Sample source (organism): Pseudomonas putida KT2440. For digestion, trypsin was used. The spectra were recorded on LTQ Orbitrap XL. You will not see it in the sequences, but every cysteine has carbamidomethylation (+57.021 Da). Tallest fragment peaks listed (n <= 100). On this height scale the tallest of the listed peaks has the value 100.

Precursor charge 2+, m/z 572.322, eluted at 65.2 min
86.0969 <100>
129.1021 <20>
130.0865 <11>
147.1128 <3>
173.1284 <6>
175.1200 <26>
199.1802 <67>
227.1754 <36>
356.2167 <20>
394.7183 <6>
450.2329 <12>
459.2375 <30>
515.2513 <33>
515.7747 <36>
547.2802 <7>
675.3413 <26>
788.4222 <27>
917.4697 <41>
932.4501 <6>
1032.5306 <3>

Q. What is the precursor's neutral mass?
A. A neutral mass of 1142.629 Da follows from (m/z − 1.00728) × 2.

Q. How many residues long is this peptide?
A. Its length is 9 residues.

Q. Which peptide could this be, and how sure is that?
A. LLEIQEKDR
Confidence: secure
Alternatives: nothing close

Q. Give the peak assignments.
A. imm L/I = 86.0969, y1+ = 175.1200, a2+ = 199.1802, b2+ = 227.1754, b3+ = 356.2167, y6++ = 394.7183, y7-H2O++ = 450.2329, y7++ = 459.2375, y8++ = 515.7747, y4+ = 547.2802, y5+ = 675.3413, y6+ = 788.4222, y7+ = 917.4697

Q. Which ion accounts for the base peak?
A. Assignment for m/z 86.0969: imm L/I, i.e. the immonium ion of leucine or isoleucine.

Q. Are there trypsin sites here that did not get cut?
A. The sequence shows 1: after K7.